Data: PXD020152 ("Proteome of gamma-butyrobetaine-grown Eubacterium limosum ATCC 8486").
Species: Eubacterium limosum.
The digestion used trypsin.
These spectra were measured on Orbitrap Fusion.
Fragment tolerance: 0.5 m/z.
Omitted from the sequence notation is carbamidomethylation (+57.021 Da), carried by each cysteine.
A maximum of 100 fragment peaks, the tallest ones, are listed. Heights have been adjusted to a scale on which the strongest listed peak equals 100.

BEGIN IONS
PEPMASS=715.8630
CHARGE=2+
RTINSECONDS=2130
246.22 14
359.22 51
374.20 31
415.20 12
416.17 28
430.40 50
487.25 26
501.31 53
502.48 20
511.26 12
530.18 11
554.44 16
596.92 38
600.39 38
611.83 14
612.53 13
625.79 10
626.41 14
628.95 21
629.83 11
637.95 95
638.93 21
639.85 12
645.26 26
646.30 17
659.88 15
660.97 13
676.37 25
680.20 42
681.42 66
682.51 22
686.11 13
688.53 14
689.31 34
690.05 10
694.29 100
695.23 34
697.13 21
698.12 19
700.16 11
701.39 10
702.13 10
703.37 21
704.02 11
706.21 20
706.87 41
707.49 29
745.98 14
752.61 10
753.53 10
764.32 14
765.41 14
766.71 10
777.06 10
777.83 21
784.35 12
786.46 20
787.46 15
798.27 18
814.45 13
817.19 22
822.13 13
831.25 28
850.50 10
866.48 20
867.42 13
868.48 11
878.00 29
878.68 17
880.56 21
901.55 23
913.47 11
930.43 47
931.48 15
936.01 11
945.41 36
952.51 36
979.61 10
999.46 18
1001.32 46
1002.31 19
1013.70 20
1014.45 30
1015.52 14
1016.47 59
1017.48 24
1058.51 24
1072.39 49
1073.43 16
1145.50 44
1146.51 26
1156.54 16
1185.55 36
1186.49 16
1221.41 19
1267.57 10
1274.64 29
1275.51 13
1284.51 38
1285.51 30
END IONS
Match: GVEEDDWVAALVK (prob. 0.99)
Mods: none; Precursor error: +1.8 ppm; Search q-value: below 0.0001; Measured neutral mass: 1429.711 Da; Order not shown by the fragments: G1-V2
Matched peaks:
| m/z | ion |
|---|---|
| 246.22 | y2 |
| 359.22 | y3 |
| 430.40 | y4 |
| 501.31 | y5 |
| 600.39 | y6 |
| 786.46 | y7 |
| 901.55 | y8 |
| 1016.47 | y9 |
| 1145.50 | y10 |
| 1274.64 | y11 |
| 637.95 | y11²⁺ |
| 415.20 | b4 |
| 530.18 | b5 |
| 645.26 | b6 |
| 831.25 | b7 |
| 930.43 | b8 |
| 1001.32 | b9 |
| 1072.39 | b10 |
| 1185.55 | b11 |
| 1284.51 | b12 |
| 999.46 | y9-NH3 |
| 706.87 | precursor-H2O²⁺ |
| 502.48 | y5 13C |
| 931.48 | b8 13C |
| 1002.31 | b9 13C |
| 1017.48 | y9 13C |
| 1073.43 | b10 13C |
| 1146.51 | y10 13C |
| 1186.49 | b11 13C |
| 1275.51 | y11 13C |
| 1285.51 | b12 13C |